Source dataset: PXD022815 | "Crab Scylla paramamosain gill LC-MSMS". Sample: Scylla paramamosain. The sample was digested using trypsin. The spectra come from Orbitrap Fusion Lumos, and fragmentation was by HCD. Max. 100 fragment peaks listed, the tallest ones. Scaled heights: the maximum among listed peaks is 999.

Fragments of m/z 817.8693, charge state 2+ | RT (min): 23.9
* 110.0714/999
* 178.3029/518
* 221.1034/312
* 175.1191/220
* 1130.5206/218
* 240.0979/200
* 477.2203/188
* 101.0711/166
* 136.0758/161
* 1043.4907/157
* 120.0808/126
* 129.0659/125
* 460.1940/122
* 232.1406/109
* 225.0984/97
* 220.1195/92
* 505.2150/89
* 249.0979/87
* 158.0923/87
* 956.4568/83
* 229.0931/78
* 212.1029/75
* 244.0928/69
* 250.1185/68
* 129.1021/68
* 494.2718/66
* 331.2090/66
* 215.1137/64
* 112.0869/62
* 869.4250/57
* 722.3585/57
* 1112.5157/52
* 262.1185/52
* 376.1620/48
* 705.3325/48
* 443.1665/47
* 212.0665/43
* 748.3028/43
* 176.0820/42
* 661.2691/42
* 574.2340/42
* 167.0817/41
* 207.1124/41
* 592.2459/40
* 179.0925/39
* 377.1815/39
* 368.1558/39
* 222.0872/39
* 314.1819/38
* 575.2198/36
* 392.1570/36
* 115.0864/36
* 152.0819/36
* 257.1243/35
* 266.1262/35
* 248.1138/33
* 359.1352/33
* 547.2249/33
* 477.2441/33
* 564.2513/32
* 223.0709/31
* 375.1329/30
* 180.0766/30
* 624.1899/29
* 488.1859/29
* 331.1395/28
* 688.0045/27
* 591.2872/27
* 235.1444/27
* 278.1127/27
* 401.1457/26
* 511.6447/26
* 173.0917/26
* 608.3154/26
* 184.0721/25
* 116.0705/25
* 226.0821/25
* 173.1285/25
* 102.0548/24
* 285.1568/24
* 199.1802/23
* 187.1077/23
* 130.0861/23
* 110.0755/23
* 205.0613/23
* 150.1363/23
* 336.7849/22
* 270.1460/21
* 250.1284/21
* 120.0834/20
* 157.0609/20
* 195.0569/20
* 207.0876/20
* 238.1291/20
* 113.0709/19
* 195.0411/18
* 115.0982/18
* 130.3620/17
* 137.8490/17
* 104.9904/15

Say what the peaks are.
101.0711 = Imm-Q; 110.0714 = Imm-H; 112.0869 = Imm-R-NH3; 120.0808 = Imm-F; 136.0758 = Imm-Y; 158.0923 = y1-NH3; 175.1191 = y1; 207.0876 = internal HS-H2O; 212.1029 = a2; 215.1137 = y2-NH3; 222.0872 = b2-H2O; 223.0709 = b2-NH3; 225.0984 = internal HS; 229.0931 = internal NN; 232.1406 = y2; 238.1291 = internal QH-CO; 240.0979 = b2; 250.1185 = internal NY-CO; 257.1243 = internal QQ; 262.1185 = internal FN; 266.1262 = internal QH; 278.1127 = internal NY; 314.1819 = y3-NH3; 331.2090 = y3; 368.1558 = b3; 376.1620 = internal FNN; 377.1815 = internal NYV; 392.1570 = internal NNY; 477.2203 = a4; 477.2441 = y4-NH3; 488.1859 = b4-NH3; 494.2718 = y4; 505.2150 = b4; 564.2513 = a5; 574.2340 = b5-H2O; 575.2198 = b5-NH3; 591.2872 = y5-NH3; 592.2459 = b5; 608.3154 = y5; 661.2691 = b6-H2O; 705.3325 = y6-NH3; 722.3585 = y6; 748.3028 = b7-H2O; 869.4250 = y7; 956.4568 = y8; 1043.4907 = y9; 1112.5157 = y10-H2O; 1130.5206 = y10

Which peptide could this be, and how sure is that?
* [-17.0265]-QQQHSSSFNNYVGR (confidence 0.99)

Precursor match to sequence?
The calculated m/z comes out at 817.8689, for an error of +0.4 ppm.

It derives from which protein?
Clotting protein (A0A3G1VUM8), residues 1109 to 1122; the same sequence is also encoded elsewhere (other genes: 1).